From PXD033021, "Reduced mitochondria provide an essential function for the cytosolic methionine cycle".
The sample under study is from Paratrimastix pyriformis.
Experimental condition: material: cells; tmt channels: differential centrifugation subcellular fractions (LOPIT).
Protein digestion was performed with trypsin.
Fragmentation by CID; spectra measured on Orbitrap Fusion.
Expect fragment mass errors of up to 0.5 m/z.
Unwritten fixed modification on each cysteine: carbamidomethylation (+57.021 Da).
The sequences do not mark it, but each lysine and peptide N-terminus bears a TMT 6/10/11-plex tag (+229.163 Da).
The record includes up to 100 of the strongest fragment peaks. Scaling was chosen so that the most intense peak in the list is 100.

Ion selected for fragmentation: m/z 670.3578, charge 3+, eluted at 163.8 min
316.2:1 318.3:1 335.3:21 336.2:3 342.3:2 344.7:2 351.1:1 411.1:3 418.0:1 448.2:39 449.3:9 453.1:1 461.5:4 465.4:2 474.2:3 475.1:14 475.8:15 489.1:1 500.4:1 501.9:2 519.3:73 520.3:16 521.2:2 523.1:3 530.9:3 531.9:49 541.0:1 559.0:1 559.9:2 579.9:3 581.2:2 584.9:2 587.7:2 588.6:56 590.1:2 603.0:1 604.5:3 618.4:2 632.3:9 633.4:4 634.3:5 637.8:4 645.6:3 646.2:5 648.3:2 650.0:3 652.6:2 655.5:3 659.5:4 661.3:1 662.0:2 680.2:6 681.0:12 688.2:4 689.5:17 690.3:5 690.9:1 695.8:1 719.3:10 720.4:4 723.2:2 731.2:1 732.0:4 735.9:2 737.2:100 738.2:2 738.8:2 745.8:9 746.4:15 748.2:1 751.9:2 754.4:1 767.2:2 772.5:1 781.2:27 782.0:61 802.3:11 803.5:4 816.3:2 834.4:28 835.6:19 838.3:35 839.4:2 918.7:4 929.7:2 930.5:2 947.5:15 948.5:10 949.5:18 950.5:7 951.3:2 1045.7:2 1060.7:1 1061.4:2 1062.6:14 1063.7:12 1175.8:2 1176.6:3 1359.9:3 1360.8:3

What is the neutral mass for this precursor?
2008.052 Da, calculated as (m/z − 1.00728) × 3.

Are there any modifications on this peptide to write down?
No, nothing to report.

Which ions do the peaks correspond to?
335.3 y2, 448.2 y3, 519.3 y4, 632.3 y5, 719.3 y6, 834.4 y7, 947.5 y8, 474.2 y8^2, 530.9 y9^2, 604.5 y10^2, 688.2 b4, 802.3 b5, 949.5 b6, 1062.6 b7, 531.9 b7^2, 588.6 b8^2, 689.5 b10^2, 745.8 b11^2, 781.2 b12^2, 838.3 b13^2, 737.2 b11-18^2, 449.3 y3 iso1, 520.3 y4 iso1, 633.4 y5 iso1, 720.4 y6 iso1, 803.5 b5 iso1, 948.5 y8 iso1, 950.5 b6 iso1

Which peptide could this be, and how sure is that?
TDIENFLIDSIALCR (prob. 99%)

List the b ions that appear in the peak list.
b4, b5, b6, b7, b8, b10, b11, b12 and b13.

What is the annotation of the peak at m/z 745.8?
m/z 745.8 is labelled b11^2, which refers to the first 11 residues (TDIENFLIDSI), charge 2+.

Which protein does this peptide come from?
Uncharacterized protein (PAPYR_9643, A0ABQ8UAH4), residues 11 to 25.

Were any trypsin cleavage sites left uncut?
There are none.